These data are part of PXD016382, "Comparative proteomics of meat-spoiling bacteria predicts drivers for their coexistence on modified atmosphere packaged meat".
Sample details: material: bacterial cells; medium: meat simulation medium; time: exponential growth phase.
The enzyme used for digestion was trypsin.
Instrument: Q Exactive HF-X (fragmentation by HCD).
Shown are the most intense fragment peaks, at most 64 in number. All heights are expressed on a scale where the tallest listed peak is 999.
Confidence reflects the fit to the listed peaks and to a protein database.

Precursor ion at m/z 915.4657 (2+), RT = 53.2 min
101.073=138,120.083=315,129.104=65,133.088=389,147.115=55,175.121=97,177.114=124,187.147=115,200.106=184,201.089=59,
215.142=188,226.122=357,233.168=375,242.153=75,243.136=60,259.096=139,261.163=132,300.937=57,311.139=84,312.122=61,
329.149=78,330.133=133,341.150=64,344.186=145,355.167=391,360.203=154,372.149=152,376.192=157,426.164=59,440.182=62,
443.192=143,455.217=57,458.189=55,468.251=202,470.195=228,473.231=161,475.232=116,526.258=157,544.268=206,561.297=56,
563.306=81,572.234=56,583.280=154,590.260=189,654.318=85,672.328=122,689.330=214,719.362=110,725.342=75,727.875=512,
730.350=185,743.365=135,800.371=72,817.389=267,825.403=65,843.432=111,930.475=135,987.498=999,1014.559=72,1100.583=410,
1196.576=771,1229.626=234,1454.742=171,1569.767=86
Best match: FIDPQEIGLQVDDNAR
Est. probability: 0.99
Modified residues: none
Molecular formula: C79H124N22O28
Mass error: +11.6 ppm
Intensity explained: 61%
Backbone bonds with an ion: 12 of 15
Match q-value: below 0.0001
Peak labels: y9 (987.50); y13^2+ (727.88); y10 (1100.58); int(PQE) (355.17); a2 (233.17); int(PQ) (226.12); F immonium (120.08); y7 (817.39); y11 (1229.63); int(DPQE) (470.20); y6 (689.33); int(PQEI) (468.25); y5 (590.26); int(EI-CO) (215.14); b6 (730.35); y13 (1454.74); b3 (376.19); y3 (360.20); Q immonium (101.07); y8 (930.48); int(VDD) (330.13); b2 (261.16); y4 (475.23); b7 (843.43); y13-NH3^2+ (719.36); y1 (175.12); y14 (1569.77); int(LQ) (242.15); int(DPQ) (341.15); int(EI) (243.14)